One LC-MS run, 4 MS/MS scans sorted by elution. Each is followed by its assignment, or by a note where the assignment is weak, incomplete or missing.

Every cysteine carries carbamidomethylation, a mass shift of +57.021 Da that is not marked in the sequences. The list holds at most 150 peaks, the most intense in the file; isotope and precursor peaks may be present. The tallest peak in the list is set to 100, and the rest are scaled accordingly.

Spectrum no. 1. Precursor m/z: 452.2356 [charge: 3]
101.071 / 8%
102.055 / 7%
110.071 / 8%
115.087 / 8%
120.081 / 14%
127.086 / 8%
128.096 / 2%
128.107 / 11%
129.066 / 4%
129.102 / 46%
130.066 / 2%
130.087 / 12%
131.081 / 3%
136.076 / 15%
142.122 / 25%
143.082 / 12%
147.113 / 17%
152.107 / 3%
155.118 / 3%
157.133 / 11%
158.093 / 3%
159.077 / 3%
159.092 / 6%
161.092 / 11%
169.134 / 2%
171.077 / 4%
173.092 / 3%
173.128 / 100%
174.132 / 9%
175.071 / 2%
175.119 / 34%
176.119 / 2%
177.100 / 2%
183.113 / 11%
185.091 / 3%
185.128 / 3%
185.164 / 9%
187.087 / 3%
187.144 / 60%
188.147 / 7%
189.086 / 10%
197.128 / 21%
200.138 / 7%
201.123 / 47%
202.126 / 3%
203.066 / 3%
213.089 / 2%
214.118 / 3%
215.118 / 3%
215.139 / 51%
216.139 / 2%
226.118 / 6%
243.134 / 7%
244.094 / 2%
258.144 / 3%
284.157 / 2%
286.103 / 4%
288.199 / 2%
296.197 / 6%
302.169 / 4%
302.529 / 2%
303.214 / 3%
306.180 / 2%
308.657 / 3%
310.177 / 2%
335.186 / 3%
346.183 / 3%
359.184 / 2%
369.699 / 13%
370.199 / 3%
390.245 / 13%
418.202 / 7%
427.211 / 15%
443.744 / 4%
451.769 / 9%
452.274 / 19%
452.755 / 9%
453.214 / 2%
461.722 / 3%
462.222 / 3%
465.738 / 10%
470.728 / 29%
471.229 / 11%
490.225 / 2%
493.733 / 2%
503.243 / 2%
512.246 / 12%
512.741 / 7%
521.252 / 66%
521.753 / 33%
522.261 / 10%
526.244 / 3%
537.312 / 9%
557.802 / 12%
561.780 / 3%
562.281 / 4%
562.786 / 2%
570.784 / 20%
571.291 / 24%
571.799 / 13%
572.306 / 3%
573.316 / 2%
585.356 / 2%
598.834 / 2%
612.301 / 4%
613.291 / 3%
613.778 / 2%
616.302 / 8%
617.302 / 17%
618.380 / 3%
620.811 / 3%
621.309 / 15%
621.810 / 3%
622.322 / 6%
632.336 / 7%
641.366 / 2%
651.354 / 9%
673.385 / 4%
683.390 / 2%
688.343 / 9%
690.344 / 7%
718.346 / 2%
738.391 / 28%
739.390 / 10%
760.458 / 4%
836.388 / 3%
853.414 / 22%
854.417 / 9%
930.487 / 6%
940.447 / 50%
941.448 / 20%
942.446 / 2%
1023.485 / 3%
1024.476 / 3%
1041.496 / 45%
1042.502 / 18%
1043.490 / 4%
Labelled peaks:
y1 +R 175.12
y2 +K 303.21
y3 +S 390.25
y4 +F 537.31
y5 +N 651.35
y6 +S 738.39
y6(2+) 369.70
y7 +D 853.41
y7(2+) 427.21
y8 +S 940.45
y8(2+) 470.73
y9 +T 1041.50
y9(2+) 521.25
y10(2+) +V 570.78
y11(2+) +T 621.31
b2 +IT 215.14
y1-NH3 158.09
y7-NH3 836.39
y7-H2O(2+) 418.20
y8-H2O(2+) 461.72
y9-H2O 1023.49
y9-NH3 1024.48
y9-H2O(2+) 512.25
y9-NH3(2+) 512.74
y10-H2O(2+) 561.78
y11-H2O(2+) 612.30
b2-H2O 197.13
b3-H2O 296.20
a2 187.14
internal-TS-CO 161.09
internal-TS-H2O 171.08
internal-TV-CO 173.13
internal-SD-CO 175.07
internal-TV-H2O 183.11
internal-TS 189.09
internal-TV 201.12
internal-SD 203.07
internal-TVT 302.17
imm F 120.08
internal-TV-CO isotope 174.13
a2 isotope 188.15
internal-TV isotope 202.13
y6(2+) isotope 370.20
y8-H2O(2+) isotope 462.22
y8(2+) isotope 471.23
y9(2+) isotope 521.75
y10-H2O(2+) isotope 562.28
y10-H2O(2+) 2nd isotope 562.79
y10(2+) isotope 571.29
y11(2+) isotope 621.81
y6 isotope 739.39
y7 isotope 854.42
y8 isotope 941.45
y8 2nd isotope 942.45
y9 isotope 1042.50
Suggested sequence: ITVTSDSNFSKR (prob. 99%)
Error: -2.9 ppm | Measured neutral mass: 1353.685 Da | Order taken from the database: none

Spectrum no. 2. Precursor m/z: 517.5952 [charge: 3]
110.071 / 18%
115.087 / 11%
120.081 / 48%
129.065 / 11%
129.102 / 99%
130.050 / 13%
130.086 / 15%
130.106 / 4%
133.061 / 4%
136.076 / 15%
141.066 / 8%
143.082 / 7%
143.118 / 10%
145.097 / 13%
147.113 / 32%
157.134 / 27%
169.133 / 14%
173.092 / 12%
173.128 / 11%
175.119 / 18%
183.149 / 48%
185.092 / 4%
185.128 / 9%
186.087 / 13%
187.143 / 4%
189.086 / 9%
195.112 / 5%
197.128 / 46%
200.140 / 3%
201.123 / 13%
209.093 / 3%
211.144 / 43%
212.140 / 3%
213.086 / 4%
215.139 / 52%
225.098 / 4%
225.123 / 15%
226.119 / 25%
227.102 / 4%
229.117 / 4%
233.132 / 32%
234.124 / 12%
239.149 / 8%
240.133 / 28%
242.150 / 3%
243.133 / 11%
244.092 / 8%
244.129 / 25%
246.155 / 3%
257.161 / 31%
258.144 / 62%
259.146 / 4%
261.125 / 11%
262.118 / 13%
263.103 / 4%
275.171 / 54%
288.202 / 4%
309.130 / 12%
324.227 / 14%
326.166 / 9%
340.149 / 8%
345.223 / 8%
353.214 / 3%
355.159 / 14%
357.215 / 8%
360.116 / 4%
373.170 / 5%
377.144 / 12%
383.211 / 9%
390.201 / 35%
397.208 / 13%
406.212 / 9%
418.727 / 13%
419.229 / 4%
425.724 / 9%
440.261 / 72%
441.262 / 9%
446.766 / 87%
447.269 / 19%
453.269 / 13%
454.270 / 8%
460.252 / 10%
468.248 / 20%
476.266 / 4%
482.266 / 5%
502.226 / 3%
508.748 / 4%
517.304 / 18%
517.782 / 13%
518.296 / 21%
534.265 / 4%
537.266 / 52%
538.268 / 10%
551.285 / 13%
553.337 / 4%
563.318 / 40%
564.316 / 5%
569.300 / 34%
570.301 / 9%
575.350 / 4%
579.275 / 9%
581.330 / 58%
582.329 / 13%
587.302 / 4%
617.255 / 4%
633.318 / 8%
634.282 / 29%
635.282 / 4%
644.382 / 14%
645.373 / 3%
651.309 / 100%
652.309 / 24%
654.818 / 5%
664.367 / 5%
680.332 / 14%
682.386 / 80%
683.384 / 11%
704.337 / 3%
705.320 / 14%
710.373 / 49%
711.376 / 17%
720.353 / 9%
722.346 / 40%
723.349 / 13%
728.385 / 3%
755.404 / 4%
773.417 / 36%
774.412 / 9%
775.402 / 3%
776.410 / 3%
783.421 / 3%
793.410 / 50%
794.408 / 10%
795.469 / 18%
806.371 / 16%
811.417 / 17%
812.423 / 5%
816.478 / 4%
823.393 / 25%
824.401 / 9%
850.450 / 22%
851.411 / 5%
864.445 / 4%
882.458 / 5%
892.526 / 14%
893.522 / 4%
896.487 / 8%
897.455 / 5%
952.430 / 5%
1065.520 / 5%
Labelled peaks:
y1 +K 147.11
y2 +Q 275.17
y3 +D 390.20
y4 +F 537.27
y5 +N 651.31
y6 +A 722.35
y7 +T 823.39
y8 +E 952.43
y9 +L 1065.52
y11(2+) +DK 654.82
b2 +EL 243.13
b6 728.39
y1-H2O 129.10
y1-NH3 130.09
y2-H2O 257.16
y2-NH3 258.14
y3-NH3 373.17
y5-NH3 634.28
y6-H2O 704.34
y6-NH3 705.32
y7-NH3 806.37
b2-H2O 225.12
b3-H2O 340.15
b4-H2O 468.25
b5-H2O 581.33
b6-H2O 710.37
b7-H2O 811.42
b7-H2O(2+) 406.21
b8-H2O 882.46
a2 215.14
internal-LDK 357.22
internal-NFD 377.14
imm F 120.08
y1-H2O isotope 130.11
y2-NH3 isotope 259.15
y4 isotope 538.27
b5-H2O isotope 582.33
y5-NH3 isotope 635.28
y5 isotope 652.31
b6-H2O isotope 711.38
y6 isotope 723.35
b7-H2O isotope 812.42
y7 isotope 824.40
Suggested sequence: ELDKLETANFDQK (prob. 99%)
Error: +0.9 ppm | Measured neutral mass: 1549.764 Da | Order taken from the database: E1-L2, D3-K4

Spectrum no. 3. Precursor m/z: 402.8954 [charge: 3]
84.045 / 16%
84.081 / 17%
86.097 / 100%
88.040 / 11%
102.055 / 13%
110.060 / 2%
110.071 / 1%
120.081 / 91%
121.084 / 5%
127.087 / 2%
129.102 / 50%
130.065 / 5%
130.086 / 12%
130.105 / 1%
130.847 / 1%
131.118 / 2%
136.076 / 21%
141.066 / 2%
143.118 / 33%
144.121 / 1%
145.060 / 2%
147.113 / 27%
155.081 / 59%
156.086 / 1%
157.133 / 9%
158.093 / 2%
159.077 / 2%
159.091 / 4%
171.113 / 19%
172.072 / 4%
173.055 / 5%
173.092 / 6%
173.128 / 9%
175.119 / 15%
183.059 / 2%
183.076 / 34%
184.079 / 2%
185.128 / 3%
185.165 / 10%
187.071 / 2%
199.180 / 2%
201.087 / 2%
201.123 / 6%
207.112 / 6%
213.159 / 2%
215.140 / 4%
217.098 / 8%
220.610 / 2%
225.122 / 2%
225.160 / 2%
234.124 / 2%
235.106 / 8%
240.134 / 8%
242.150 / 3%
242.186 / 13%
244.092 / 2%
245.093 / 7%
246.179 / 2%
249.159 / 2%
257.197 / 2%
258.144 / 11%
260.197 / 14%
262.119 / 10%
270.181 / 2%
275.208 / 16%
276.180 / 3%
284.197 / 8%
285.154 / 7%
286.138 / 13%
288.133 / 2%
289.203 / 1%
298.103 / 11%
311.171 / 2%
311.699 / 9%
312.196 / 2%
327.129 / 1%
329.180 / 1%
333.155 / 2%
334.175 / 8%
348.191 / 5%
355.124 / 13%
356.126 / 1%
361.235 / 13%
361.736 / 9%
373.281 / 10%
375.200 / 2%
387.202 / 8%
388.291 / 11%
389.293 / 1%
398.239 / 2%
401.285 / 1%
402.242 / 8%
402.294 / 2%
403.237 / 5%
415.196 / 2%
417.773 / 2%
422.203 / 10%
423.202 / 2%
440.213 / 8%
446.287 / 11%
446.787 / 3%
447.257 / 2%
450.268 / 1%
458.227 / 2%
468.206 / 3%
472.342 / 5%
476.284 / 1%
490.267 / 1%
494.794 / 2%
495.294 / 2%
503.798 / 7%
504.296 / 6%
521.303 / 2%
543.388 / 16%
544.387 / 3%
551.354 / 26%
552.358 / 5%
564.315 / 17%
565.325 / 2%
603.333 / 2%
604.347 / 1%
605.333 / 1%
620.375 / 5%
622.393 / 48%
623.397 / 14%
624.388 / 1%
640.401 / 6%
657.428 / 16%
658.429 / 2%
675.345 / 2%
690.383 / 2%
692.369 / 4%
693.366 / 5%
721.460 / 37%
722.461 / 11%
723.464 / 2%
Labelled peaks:
y1 +K 147.11
y2 +K 275.21
y3 +L 388.29
y4 +Y 551.35
y4(2+) 276.18
y5 +A 622.39
y5(2+) 311.70
y6 +V 721.46
y6(2+) 361.24
y7(2+) +I 417.77
y8(2+) +G 446.29
y9(2+) +D 503.80
b2 +EA 201.09
y1-H2O 129.10
y1-NH3 130.09
y2-H2O 257.20
y9-H2O(2+) 494.79
b2-H2O 183.08
b3-H2O 298.10
b4-H2O 355.12
b5-H2O 468.21
a1 102.06
a2 173.09
internal-ADG 244.09
internal-GIV 270.18
internal-IVA 284.20
internal-DGI 286.14
internal-VAY 334.18
internal-AYL 348.19
internal-IVAY 447.26
internal-AYLK 476.28
imm E-H2O 84.05
imm K-NH3 84.08
imm L/I 86.10
imm D 88.04
imm Y 136.08
y1-H2O isotope 130.11
b2-H2O isotope 184.08
b4-H2O isotope 356.13
y6(2+) isotope 361.74
y3 isotope 389.29
y8(2+) isotope 446.79
y9-H2O(2+) isotope 495.29
y9(2+) isotope 504.30
y4 isotope 552.36
y5 isotope 623.40
y6 isotope 722.46
y6 2nd isotope 723.46
Suggested sequence: EADGIVAYLKK (prob. 50%); EADGIVAYIKK (prob. 50%)
Leucine and isoleucine cannot be told apart here.
Measured neutral mass: 1205.664 Da

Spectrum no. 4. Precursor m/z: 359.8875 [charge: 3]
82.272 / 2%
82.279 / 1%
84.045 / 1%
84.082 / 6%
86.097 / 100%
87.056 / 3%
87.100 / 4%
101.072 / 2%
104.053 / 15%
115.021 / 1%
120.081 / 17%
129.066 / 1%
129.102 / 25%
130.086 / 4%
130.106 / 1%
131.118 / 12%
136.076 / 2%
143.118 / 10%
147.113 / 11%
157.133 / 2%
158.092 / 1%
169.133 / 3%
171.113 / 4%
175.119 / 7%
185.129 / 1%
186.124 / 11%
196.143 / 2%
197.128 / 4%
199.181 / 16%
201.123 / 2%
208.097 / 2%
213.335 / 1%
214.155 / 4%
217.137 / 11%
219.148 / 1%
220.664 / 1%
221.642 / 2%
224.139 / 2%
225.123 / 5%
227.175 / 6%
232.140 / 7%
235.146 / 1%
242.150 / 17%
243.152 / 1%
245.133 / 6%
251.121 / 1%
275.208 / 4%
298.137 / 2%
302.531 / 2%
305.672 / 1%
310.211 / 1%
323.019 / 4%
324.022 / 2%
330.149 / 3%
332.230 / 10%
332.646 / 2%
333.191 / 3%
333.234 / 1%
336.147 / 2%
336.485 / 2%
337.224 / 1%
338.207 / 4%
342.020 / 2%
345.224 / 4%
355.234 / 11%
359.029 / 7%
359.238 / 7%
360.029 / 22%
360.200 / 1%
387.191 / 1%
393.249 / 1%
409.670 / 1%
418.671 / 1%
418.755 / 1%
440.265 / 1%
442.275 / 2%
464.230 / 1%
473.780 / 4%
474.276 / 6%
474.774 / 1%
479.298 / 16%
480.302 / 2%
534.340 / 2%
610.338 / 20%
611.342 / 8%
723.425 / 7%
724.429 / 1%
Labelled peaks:
y1 +K 147.11
y2 +K 275.21
y3 +G 332.23
y4 +F 479.30
y5 +M 610.34
y5(2+) 305.67
y6 +I 723.43
y7(2+) +L 418.76
b2 +LQ 242.15
b3 +L 355.23
y1-H2O 129.10
y1-NH3 130.09
y8-NH3(2+) 474.28
b2-H2O 224.14
b2-NH3 225.12
b3-H2O 337.22
b3-NH3 338.21
a2 214.16
internal-GK 186.12
internal-LI-CO 199.18
internal-IM-CO 217.14
internal-LI 227.18
internal-IM 245.13
internal-FGK 333.19
internal-MFGK 464.23
imm Q-NH3 84.05
imm K-NH3 84.08
imm L/I 86.10
imm Q 101.07
imm M 104.05
imm F 120.08
imm L/I isotope 87.10
y1-H2O isotope 130.11
b2 isotope 243.15
y3 isotope 333.23
y8-NH3(2+) isotope 474.77
y4 isotope 480.30
y5 isotope 611.34
y6 isotope 724.43
Suggested sequence: LQLIMFGKK (prob. 99%)
Error: -0.9 ppm | Measured neutral mass: 1076.641 Da | Order taken from the database: L1-Q2

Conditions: Digestion of the proteins employed trypsin. The mass spectrometer used for acquisition was Q Exactive HF.